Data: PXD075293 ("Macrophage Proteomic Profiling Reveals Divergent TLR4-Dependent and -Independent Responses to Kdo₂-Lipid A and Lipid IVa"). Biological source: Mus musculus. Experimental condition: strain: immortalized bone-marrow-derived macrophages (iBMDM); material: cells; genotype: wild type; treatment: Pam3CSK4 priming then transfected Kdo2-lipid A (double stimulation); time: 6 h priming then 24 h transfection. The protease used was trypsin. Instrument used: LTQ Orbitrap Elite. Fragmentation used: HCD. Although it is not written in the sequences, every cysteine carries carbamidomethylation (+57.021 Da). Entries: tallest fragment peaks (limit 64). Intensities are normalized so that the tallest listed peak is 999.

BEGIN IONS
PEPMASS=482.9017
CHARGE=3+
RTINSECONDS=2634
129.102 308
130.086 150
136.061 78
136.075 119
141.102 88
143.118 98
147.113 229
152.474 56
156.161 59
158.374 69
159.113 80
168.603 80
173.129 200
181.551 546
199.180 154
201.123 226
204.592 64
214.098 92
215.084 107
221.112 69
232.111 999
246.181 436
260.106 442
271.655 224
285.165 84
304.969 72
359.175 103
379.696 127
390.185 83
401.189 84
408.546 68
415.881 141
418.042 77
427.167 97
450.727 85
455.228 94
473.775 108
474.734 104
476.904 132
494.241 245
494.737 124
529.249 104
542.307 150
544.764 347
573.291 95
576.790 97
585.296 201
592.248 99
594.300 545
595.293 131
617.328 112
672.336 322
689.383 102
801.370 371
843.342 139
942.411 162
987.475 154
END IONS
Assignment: CVVTSVESSHDVK (very high)
Formula: C59H99N17O23S | Calculated monoisotopic mass: 1445.6820 Da | Mass error: +0.8 ppm | Share of listed intensity explained: 58% | Bonds covered: 9 of 12 | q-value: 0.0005 | Neutral mass: 1445.683 Da | Order not fixed by the main ion series: C1-V2, S9-D11
Interpreted peaks:
- 129.10: y1-18
- 130.09: y1-17
- 147.11: y1
- 173.13: internal VT-28
- 201.12: internal VT
- 232.11: a2
- 246.18: y2
- 260.11: b2
- 359.18: b3
- 401.19: y7^2+
- 450.73: y8^2+
- 476.90: prec-18^3+
- 494.24: y9^2+
- 529.25: b5-18
- 544.76: y10^2+
- 585.30: y5
- 592.25: b11-18^2+
- 594.30: y11^2+
- 672.34: y6
- 801.37: y7
- 987.48: y9